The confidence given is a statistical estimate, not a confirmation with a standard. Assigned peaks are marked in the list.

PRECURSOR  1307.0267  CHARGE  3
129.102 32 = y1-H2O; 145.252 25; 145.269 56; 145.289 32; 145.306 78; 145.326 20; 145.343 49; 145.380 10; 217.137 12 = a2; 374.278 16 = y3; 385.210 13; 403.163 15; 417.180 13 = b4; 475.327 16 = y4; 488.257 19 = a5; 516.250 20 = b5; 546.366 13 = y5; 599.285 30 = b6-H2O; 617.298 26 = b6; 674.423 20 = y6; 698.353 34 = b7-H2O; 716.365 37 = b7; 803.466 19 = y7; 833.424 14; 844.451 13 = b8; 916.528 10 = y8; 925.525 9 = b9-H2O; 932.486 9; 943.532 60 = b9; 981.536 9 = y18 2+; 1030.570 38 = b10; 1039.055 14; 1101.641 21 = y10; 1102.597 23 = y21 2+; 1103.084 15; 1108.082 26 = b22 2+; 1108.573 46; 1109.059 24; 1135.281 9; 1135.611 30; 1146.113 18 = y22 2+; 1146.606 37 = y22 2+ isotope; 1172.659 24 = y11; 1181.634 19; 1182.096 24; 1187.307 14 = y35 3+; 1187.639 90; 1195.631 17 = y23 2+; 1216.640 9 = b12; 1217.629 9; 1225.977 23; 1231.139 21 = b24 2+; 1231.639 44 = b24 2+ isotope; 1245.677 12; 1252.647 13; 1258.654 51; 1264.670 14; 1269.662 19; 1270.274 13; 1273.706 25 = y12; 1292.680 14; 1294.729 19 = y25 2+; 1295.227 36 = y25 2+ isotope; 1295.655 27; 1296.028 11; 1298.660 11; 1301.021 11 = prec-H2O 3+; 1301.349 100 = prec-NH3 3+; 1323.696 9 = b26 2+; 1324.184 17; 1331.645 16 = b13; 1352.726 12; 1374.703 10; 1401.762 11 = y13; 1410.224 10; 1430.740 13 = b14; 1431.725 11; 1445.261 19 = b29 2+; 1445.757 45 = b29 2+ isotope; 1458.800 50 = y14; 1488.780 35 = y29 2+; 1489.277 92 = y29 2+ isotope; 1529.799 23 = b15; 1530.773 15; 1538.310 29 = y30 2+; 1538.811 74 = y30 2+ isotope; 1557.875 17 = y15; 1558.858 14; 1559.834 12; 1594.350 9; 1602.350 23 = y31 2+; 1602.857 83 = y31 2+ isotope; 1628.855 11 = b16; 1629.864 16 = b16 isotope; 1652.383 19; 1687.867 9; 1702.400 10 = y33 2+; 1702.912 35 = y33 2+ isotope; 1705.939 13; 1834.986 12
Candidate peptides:
1. IMDGVTVKVSGEDVVVSGANKEFVGQTAANIEQATKVK (0.99)
PTMs: none
Elemental formula: C169H284N46O58S
Calculated monoisotopic mass: 3918.0408 Da
Precursor error: +4.4 ppm
Share of listed intensity explained: 61%
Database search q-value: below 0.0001
Source protein: Large ribosomal subunit protein uL6 (rpl6, Q6LXD7)
Organism: Methanococcus maripaludis
Measured neutral mass: 3918.058 Da
Order not fixed by the main ion series: I1-D3, G11-E12, G18-N20, K21-E22, K36-K38

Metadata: Species listed for the study: Nitratidesulfovibrio vulgaris str. Hildenborough and Methanococcus maripaludis S2. Sample conditions: treatment: monoculture; material: whole cells; medium: CCMA medium, anaerobic, 37 °C; time: stationary phase. Proteolytic enzyme: trypsin. Acquisition details: instrument Orbitrap Exploris 480, fragmentation HCD.